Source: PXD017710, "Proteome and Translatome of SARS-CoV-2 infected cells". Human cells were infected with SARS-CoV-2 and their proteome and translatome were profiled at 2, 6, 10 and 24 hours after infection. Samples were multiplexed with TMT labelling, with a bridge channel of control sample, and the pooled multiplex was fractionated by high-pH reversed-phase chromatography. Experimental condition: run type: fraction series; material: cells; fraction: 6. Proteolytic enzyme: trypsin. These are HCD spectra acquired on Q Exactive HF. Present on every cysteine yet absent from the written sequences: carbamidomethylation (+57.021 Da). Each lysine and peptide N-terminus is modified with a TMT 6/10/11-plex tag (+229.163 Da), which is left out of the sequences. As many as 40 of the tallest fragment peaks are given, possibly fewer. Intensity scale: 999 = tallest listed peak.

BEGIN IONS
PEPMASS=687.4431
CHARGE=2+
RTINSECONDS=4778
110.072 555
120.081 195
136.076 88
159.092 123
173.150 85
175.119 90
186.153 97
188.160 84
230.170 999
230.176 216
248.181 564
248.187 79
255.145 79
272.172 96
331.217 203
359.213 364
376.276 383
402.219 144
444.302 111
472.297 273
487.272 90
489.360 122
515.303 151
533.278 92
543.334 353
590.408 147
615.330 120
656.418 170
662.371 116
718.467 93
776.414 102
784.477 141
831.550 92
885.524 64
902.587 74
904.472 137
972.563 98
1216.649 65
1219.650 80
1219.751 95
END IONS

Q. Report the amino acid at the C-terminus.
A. It is lysine (K).

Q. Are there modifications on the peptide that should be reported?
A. None to report.

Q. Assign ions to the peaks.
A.
230.170	whole tag
331.217	a1
359.213	b1
376.276	y1
444.302	a2
472.297	b2
489.360	y2
543.334	b3
590.408	y3
656.418	b4
718.467	y4
784.477	b5
831.550	y5
885.524	b6
902.587	y6

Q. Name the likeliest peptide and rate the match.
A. ELALQTLK 0.99

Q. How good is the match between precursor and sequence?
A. Calculated m/z: 687.4420; error: +1.5 ppm.

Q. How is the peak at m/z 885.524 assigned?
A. The ion b6 gives the peak at m/z 885.524; it corresponds to the first 6 residues (ELALQT), charge 1+.

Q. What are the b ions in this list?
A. b1, b2, b3, b4, b5 and b6.